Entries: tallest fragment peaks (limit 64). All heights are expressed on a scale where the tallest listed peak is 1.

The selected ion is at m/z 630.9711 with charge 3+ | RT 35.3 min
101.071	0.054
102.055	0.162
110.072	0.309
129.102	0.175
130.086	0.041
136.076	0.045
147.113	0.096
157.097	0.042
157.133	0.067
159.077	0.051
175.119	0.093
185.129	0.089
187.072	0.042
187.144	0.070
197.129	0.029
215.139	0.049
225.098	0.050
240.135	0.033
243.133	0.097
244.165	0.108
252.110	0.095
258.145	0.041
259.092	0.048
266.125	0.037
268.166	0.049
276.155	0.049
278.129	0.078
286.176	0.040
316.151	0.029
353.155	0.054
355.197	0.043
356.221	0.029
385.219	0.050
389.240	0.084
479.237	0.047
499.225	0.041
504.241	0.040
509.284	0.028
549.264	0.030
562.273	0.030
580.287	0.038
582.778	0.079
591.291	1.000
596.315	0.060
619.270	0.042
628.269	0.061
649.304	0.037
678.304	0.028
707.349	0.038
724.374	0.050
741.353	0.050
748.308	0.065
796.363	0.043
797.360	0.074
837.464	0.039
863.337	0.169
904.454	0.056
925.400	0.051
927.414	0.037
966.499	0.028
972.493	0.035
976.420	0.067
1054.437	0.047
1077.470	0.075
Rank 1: HNLNTSEEELQSHQPK
Confidence: 0.99
Modifications: none; Elemental formula: C78H123N25O30; Monoisotopic mass: 1889.8868 Da; Intensity explained: 34%; Bonds covered: 11 of 15; Source protein: Protein split ends (spen, Q8SX83); Species: Drosophila melanogaster; Neutral mass: 1889.891 Da; Residues the ladder does not order: H1-N2, L3-N4, S6-E7, H13-Q14
Annotation:
  101.071 immonium Q
  102.055 immonium E
  110.072 immonium H
  129.102 y1-H2O
  130.086 y1-NH3
  147.113 y1
  244.165 y2
  252.110 b2
  353.155 internal QSH
  355.197 y3-NH3
  479.237 b4
  509.284 y4
  562.273 b5-H2O
  580.287 b5
  596.315 y5
  649.304 b6-H2O
  707.349 y6-NH3
  724.374 y6
  796.363 b7
  837.464 y7
  925.400 b8
  966.499 y8
  1054.437 b9

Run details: This one is from Drosophila melanogaster. Protease used: trypsin. The spectra come from Q Exactive, and fragmentation was by HCD.